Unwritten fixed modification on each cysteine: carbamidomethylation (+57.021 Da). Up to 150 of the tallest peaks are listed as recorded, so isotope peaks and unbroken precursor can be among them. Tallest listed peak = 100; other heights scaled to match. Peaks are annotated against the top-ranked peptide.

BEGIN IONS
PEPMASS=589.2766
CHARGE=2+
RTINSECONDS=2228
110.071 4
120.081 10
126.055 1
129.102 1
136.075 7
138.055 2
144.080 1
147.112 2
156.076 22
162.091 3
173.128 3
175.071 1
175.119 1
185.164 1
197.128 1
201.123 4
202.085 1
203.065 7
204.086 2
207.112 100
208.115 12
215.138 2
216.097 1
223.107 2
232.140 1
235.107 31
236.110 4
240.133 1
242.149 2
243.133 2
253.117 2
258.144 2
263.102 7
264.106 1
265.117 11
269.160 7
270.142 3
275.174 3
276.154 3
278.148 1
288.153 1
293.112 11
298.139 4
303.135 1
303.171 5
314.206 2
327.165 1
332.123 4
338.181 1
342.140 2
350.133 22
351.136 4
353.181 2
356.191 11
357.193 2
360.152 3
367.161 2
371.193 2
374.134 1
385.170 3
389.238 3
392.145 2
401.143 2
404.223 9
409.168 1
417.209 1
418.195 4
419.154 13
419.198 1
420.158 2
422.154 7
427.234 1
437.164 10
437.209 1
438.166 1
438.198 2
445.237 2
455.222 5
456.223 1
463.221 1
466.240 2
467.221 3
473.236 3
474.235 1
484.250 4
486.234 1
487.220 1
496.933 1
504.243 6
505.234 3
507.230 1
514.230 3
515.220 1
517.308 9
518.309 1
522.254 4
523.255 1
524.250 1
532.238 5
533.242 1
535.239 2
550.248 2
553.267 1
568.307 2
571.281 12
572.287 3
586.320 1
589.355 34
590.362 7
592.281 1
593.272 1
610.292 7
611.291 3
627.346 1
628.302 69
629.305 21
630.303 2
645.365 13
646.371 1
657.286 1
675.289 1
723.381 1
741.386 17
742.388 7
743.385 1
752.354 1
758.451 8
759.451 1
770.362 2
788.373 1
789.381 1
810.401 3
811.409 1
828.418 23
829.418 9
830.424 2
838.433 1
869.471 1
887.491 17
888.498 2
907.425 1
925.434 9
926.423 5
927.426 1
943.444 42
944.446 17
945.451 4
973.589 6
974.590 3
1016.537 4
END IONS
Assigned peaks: 156.076 [y(1) +H], 269.160 [y(2) +L], 356.191 [y(3) +S], 484.250 [y(4) +Q], 571.281 [y(5) +S], 628.302 [y(6) +G], 741.386 [y(7) +L], 371.193 [y(7)^2], 828.418 [y(8) +S], 943.444 [y(9) +D], 235.107 [b(2) +SF], 350.133 [b(3) +D], 437.164 [b(4) +S], 550.248 [b(5) +L], 338.181 [y(3)-18], 466.240 [y(4)-18], 467.221 [y(4)-17], 553.267 [y(5)-18], 610.292 [y(6)-18], 723.381 [y(7)-18], 810.401 [y(8)-18], 925.434 [y(9)-18], 926.423 [y(9)-17], 463.221 [y(9)-18^2], 332.123 [b(3)-18], 419.154 [b(4)-18], 532.238 [b(5)-18], 207.112 [a(2)], 409.168 [a(4)], 522.254 [a(5)], 173.128 [internal SL-28], 175.071 [internal DS-28], 201.123 [internal SL], 203.065 [internal DS], 216.097 [internal SQ], 240.133 [internal SLG-18], 258.144 [internal SLG], 263.102 [internal FD], 360.152 [internal GSQS], 110.071 [immonium H], 120.081 [immonium F], 208.115 [a(2) M+1], 236.110 [b(2) M+1], 264.106 [internal FD M+1], 351.136 [b(3) M+1], 357.193 [y(3) M+1], 420.158 [b(4)-18 M+1], 438.166 [b(4) M+1], 523.255 [a(5) M+1], 533.242 [b(5)-18 M+1], 572.287 [y(5) M+1], 611.291 [y(6)-18 M+1], 629.305 [y(6) M+1], 630.303 [y(6) M+2], 742.388 [y(7) M+1], 743.385 [y(7) M+2], 811.409 [y(8)-18 M+1], 829.418 [y(8) M+1], 830.424 [y(8) M+2], 927.426 [y(9)-17 M+1], 944.446 [y(9) M+1], 945.451 [y(9) M+2]
Peptide call: SFDSLGSQSLH
Match probability: 0.99
Formula: C50H76N14O19
From protein: Rho guanine nucleotide exchange factor 7 (ARHGEF7, Q14155)
Location: 153-163
Observed mass: 1176.539 Da

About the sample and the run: This sample is of Homo sapiens origin. Fragmentation was done with HCD.